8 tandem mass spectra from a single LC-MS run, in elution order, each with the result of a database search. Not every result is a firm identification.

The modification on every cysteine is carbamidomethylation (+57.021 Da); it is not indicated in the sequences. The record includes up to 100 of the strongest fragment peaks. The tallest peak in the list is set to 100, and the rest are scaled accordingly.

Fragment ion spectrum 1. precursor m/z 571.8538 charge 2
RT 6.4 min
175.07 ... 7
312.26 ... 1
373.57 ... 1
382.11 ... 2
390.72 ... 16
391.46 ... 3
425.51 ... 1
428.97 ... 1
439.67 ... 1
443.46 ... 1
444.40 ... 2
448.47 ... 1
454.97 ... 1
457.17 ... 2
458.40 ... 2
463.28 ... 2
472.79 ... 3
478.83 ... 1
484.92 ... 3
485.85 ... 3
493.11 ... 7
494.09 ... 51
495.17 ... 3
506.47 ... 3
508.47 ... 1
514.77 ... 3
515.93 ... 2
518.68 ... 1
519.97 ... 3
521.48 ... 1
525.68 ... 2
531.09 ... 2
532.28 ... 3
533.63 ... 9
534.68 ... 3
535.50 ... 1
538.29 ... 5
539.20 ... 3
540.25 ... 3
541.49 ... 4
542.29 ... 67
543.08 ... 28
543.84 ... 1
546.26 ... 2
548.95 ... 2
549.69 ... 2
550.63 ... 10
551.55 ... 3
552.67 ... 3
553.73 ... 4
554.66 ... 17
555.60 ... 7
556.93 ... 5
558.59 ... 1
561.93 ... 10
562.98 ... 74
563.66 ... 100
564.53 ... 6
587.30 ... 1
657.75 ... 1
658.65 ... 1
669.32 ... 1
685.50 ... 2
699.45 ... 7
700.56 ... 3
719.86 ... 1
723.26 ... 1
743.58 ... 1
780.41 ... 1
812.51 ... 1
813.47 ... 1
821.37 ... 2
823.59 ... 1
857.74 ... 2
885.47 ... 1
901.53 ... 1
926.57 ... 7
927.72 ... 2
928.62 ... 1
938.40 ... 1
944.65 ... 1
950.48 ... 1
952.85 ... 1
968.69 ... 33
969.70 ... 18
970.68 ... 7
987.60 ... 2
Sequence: unidentified

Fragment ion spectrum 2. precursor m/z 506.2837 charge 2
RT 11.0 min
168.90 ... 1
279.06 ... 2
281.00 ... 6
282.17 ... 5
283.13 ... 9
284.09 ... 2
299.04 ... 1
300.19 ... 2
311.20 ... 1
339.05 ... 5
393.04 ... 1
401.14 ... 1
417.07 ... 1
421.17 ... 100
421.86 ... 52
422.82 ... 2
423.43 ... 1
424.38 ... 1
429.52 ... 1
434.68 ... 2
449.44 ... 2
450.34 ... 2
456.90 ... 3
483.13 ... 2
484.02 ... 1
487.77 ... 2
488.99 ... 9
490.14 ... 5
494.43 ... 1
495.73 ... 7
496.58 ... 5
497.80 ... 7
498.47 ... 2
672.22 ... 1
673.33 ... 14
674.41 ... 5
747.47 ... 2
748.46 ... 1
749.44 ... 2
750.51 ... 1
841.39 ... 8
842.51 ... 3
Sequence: VAPAPFPQGK - 80%
Annotation:
ion	m/z
b4	339.05
y8++	421.17
y9++	456.90
y6	673.33
y6 13C	674.41
y8	841.39
y8 13C	842.51

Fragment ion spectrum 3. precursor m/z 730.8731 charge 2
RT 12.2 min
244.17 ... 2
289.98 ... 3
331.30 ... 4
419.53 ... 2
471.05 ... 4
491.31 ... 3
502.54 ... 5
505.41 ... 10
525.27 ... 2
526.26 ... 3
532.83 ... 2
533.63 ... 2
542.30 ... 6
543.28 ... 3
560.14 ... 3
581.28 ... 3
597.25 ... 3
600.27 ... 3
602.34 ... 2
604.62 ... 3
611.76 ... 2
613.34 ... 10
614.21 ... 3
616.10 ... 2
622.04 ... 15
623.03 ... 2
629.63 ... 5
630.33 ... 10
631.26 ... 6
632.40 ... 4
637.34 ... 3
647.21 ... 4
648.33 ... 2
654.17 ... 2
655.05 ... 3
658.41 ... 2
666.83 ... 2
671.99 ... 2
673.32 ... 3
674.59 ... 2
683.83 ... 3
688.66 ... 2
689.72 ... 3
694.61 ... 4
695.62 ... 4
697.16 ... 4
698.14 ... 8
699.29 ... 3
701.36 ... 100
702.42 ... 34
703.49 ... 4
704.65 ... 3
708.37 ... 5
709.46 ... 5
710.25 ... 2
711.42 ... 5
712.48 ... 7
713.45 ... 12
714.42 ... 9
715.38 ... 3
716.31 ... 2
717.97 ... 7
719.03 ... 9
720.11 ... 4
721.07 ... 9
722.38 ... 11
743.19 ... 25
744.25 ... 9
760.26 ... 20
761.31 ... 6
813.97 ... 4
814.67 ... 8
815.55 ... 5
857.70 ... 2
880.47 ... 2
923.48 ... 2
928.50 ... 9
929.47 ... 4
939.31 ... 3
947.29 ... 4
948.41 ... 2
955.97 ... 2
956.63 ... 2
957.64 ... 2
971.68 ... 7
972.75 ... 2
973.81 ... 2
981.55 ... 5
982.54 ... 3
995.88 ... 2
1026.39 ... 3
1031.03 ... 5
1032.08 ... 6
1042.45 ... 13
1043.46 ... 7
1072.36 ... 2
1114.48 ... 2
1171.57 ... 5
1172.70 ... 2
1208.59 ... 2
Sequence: not identified

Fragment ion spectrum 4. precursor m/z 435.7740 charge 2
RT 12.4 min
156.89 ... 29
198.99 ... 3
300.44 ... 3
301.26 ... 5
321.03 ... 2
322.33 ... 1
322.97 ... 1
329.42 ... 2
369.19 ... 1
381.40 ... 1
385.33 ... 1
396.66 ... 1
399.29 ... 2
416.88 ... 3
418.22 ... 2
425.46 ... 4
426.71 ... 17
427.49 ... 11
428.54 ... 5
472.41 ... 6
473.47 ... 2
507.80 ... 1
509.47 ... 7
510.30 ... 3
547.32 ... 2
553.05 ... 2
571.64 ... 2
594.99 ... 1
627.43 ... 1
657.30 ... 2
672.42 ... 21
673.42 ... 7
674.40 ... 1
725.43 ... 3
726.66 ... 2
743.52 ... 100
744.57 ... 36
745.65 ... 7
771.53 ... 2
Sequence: VVAELLAR - 60%
Annotation:
ion	m/z
y5++	301.26
b4	399.29
parent-H2O++	426.71
y4	472.41
y4 13C	473.47
y6	672.42
y6 13C	673.42

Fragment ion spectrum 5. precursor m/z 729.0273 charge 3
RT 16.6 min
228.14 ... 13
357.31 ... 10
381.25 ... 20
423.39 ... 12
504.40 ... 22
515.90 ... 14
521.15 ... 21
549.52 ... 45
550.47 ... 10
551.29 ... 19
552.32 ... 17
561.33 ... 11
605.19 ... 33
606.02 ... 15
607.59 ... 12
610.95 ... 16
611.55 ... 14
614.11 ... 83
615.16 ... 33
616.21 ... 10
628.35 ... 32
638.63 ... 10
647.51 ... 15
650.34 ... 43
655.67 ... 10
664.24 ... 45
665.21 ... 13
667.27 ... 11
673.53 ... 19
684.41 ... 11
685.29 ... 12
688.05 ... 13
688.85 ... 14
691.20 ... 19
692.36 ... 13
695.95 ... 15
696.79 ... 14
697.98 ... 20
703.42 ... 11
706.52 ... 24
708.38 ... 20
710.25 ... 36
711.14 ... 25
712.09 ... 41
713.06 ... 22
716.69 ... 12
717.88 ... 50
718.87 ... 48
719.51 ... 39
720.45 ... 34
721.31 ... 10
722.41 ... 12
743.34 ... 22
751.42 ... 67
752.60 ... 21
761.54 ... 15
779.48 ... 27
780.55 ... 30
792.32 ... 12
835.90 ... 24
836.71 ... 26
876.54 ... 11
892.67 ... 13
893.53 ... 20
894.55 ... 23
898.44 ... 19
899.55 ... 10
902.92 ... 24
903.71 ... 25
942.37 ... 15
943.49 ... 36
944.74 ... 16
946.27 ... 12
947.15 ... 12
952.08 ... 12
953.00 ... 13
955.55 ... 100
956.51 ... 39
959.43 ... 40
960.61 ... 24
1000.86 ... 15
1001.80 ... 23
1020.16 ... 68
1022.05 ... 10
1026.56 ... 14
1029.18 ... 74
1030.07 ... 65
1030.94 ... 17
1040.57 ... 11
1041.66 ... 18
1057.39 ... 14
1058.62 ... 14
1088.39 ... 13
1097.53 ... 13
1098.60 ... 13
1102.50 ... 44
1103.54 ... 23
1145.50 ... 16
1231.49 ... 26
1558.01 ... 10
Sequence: unidentified

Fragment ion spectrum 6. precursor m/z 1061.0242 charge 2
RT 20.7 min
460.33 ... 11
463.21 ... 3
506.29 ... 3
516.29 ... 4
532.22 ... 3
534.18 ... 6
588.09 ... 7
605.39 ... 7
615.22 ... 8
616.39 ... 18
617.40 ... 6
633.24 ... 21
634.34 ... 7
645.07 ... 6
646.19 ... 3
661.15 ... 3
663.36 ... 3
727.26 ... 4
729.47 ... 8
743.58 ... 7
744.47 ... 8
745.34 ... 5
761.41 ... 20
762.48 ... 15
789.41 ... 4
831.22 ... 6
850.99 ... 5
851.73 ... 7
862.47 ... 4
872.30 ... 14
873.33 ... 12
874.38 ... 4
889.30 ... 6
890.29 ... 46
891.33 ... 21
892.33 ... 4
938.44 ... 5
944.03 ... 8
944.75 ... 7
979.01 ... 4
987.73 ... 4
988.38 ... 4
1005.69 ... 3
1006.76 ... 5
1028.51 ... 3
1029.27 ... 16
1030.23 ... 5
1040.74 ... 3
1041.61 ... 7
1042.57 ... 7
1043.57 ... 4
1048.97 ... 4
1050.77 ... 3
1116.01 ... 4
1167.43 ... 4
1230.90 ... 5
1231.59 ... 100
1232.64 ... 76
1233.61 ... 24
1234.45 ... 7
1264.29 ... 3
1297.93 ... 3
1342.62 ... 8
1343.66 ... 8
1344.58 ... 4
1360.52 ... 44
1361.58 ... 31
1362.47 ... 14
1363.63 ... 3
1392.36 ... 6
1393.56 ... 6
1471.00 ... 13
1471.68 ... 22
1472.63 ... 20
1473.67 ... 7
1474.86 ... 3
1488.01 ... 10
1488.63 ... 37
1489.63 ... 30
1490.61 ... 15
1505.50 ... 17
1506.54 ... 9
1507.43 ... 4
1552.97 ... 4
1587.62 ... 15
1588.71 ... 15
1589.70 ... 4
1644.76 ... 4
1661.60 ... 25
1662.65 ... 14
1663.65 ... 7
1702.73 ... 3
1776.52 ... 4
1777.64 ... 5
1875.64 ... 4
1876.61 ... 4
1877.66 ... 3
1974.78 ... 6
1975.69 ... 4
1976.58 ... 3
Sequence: AYGELVQEPEM[+15.9949]ELGVDVVK - 99%
Annotation:
ion	m/z
y4	460.33
a5	506.29
b5-H2O	516.29
b5	534.18
b6-H2O	615.22
y6 or y11++	616.39
b6	633.24
b6 13C	634.34
y7	729.47
b7	761.41
y15++	850.99
a8	862.47
b8-H2O	872.30
b8	890.29
b8 13C	891.33
y17++	944.03
y9-NH3	988.38
y11	1231.59
y11 13C	1232.64
y12-H2O	1342.62
y12	1360.52
y12 13C	1361.58
b12	1392.36
y13-NH3	1471.68
y13-NH3 13C	1472.63
y13	1488.63
y13 13C	1489.63
b13	1505.50
b13 13C	1506.54
y14	1587.62
y14 13C	1588.71
b15-NH3	1644.76
b15	1661.60
b15 13C	1662.65
b17	1875.64
b17 13C	1876.61
b18	1974.78
b18 13C	1975.69

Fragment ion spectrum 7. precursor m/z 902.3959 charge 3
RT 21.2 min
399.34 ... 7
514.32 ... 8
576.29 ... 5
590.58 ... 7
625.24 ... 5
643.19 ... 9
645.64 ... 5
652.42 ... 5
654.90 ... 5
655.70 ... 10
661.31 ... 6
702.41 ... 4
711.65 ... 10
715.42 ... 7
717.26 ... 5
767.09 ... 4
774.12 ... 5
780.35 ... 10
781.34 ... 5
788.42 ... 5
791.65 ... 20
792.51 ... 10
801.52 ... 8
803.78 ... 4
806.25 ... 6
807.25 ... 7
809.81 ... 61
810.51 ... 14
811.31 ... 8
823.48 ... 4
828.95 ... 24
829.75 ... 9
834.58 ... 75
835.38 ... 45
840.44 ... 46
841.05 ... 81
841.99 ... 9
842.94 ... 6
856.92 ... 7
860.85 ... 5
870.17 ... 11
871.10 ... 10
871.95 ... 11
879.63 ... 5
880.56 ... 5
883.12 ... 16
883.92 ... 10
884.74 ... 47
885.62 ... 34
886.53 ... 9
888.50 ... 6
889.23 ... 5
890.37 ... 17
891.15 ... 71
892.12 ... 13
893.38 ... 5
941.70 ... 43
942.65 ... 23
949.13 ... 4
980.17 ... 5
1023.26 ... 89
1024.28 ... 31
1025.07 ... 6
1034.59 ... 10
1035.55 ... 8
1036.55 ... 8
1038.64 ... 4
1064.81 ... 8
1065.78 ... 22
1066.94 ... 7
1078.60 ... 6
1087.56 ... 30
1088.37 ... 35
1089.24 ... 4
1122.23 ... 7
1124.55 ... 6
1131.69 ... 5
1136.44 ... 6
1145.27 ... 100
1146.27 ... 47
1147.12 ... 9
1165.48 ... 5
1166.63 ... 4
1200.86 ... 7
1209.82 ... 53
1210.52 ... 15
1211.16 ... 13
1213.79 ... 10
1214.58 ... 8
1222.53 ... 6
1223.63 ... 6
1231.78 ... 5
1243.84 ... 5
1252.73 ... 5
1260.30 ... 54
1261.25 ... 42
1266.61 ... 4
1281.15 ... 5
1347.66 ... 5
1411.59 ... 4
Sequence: GETEDEYNWCLEQQLSAFKDDK - 99%
Annotation:
ion	m/z
b5-H2O	514.32
b6-H2O	643.19
y5	652.42
y11++	654.90
b6	661.31
y12++	711.65
y13++	791.65
b7-H2O	806.25
y7	810.51
y20+++	840.44
b14-H2O++	883.12
y14++	884.74
y15++	941.70
y16++	1023.26
y9-NH3	1034.59
y9-NH3 13C	1035.55
y17++	1087.56
b9	1124.55
y18++	1145.27
y19++	1209.82
b20-H2O++	1213.79
b20++	1222.53
y20++	1260.30

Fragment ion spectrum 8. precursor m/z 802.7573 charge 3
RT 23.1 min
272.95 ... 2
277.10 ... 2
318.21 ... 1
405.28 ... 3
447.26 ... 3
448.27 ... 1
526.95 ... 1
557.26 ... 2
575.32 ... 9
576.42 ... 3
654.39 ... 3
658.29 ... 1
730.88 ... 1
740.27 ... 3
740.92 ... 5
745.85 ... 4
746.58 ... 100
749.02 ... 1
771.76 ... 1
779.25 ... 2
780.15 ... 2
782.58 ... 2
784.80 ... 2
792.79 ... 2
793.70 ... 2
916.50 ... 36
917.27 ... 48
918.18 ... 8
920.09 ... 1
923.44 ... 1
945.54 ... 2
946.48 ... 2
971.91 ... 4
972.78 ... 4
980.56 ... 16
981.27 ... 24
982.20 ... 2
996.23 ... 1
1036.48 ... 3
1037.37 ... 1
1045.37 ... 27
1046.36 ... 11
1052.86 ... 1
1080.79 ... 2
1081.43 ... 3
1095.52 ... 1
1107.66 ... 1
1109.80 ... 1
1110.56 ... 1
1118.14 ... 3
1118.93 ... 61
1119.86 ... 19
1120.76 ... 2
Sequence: unknown

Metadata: Microbial isolates from water of two industrial radionuclide storage pools were cultured and identified by tandem mass spectrometry proteotyping (phylopeptidomics). Each isolate proteome was analysed to determine its taxonomy, with no experimental comparison between conditions. The protease used was trypsin. Analysis was carried out on LTQ Orbitrap. Expect fragment mass errors of up to 0.5 m/z.